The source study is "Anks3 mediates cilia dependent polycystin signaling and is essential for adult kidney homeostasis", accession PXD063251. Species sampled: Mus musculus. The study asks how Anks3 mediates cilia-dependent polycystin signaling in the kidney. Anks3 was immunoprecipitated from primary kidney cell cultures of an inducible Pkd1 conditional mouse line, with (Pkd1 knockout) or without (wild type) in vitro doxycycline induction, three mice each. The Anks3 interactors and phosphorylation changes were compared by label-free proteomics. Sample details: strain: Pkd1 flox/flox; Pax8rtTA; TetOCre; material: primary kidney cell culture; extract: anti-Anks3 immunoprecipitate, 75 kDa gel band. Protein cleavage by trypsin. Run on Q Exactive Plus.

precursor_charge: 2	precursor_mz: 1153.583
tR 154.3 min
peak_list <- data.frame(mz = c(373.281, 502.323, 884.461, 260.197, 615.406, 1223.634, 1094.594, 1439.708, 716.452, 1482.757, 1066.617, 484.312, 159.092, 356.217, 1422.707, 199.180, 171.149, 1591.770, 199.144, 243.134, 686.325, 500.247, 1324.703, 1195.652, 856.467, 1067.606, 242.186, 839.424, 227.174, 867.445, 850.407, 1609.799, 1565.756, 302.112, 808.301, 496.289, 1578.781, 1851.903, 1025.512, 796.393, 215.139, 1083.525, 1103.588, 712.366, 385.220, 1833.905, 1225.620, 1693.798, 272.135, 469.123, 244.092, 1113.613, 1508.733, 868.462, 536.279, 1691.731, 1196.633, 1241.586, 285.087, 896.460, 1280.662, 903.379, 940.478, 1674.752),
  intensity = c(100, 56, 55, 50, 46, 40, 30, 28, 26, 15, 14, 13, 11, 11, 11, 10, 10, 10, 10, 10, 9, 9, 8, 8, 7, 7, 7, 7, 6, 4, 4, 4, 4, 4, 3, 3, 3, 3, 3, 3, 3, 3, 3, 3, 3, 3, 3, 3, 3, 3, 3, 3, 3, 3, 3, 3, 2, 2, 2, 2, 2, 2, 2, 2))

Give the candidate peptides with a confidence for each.
* VVWDLDRPLETDC[+47.9847]TLELLK: strong, 90%

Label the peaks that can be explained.
159.09 [imm. W]; 171.15 [a2]; 199.14 [b2]; 199.18 [internal LL-28]; 215.14 [internal TL]; 227.17 [internal LL]; 242.19 [y2-18]; 243.13 [internal LE]; 260.20 [y2]; 272.14 [internal DR]; 302.11 [internal WD]; 356.22 [internal LEL]; 373.28 [y3]; 385.22 [b3]; 469.12 [internal TDC[+47.9847]T]; 484.31 [y4-18]; 496.29 [internal RPLE]; 500.25 [b4]; 502.32 [y4]; 615.41 [y5]; 716.45 [y6]; 850.41 [y7-17]; 856.47 [a7]; 867.45 [y7]; 884.46 [b7]; 1083.53 [y9]; 1094.59 [b9]; 1223.63 [b10]; 1324.70 [b11]; 1422.71 [y12]; 1439.71 [b12]; 1578.78 [y13]; 1674.75 [b14-17]; 1691.73 [b14]; 1693.80 [y14]

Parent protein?
Threonine--tRNA ligase 1, cytoplasmic (Tars1, Q9D0R2), residues 124 to 142.

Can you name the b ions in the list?
b2, b3, b4, b7, b9, b10, b11, b12 and b14.

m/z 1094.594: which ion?
Peak m/z 1094.594 -> b9: the first 9 residues (VVWDLDRPL), charge 1+.